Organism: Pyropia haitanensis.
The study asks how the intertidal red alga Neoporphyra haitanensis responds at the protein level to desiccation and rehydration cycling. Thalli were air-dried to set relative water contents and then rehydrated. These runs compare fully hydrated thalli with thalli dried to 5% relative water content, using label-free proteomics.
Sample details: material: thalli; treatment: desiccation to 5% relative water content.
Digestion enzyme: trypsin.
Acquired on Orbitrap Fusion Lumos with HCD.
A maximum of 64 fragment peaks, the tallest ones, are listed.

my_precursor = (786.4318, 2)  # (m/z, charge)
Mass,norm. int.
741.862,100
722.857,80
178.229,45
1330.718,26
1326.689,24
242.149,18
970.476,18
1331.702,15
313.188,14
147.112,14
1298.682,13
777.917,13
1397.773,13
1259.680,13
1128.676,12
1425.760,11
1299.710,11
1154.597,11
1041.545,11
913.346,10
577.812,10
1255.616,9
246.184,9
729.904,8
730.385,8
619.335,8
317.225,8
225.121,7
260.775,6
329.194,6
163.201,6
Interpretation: IQAMASRPDALTAVK
How sure: near certain, 99%
Molecular formula: C67H118N20O21S
Calculated mass: 1570.8501 Da
Mass error: -0.7 ppm
Explained intensity: 36%
Backbone bonds with an ion: 8 of 14
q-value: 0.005
From protein: Uncharacterized protein (I4F81_002967, A0ACC3BR16)
Interpreted peaks:
147.112: y1
225.121: b2-NH3
242.149: b2
246.184: y2
313.188: b3
317.225: y3
577.812: b11++
729.904: y14++
777.917: parent-NH3++
970.476: b9
1154.597: b11
1259.680: y12
1326.689: b13
1330.718: y13
1425.760: b14